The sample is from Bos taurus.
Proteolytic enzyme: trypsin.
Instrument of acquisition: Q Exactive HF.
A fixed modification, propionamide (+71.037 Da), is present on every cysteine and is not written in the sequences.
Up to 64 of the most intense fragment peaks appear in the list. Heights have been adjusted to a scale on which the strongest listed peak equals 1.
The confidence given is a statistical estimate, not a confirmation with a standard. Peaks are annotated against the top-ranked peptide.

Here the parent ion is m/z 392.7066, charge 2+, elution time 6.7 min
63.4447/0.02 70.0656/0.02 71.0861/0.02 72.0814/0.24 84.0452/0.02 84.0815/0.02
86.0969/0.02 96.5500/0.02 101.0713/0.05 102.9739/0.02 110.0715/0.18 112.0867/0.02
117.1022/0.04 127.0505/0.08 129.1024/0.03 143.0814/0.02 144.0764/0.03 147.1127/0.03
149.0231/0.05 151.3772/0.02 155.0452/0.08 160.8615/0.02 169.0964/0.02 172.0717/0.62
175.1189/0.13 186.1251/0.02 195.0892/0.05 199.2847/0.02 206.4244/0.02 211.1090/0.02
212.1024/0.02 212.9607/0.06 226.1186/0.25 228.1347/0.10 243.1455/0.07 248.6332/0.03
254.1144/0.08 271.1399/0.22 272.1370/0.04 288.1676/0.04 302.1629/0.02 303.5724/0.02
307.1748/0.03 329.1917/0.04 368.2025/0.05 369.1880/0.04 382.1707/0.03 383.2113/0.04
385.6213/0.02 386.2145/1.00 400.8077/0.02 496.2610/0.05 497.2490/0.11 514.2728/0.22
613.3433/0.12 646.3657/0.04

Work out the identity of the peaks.
70.0656 -> imm. P, 72.0814 -> imm. V, 84.0452 -> imm. Q-NH3, 101.0713 -> imm. Q, 112.0867 -> imm. R-NH3, 144.0764 -> a2, 155.0452 -> b2-NH3, 172.0717 -> b2, 175.1189 -> y1, 212.1024 -> internal-PN, 226.1186 -> internal-QP, 228.1347 -> internal-VQ, 243.1455 -> a3, 254.1144 -> b3-NH3, 271.1399 -> b3, 272.1370 -> y2-NH3, 307.1748 -> y5 2+, 368.2025 -> y3-H2O, 369.1880 -> y3-NH3, 382.1707 -> b4-NH3, 386.2145 -> y3, 496.2610 -> y4-H2O, 497.2490 -> y4-NH3, 514.2728 -> y4, 613.3433 -> y5

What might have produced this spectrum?
GNVQPNR
Estimated confidence: confident
Runners-up: none found

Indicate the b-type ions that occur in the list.
b2 and b3.

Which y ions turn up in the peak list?
y1, y3, y4 and y5.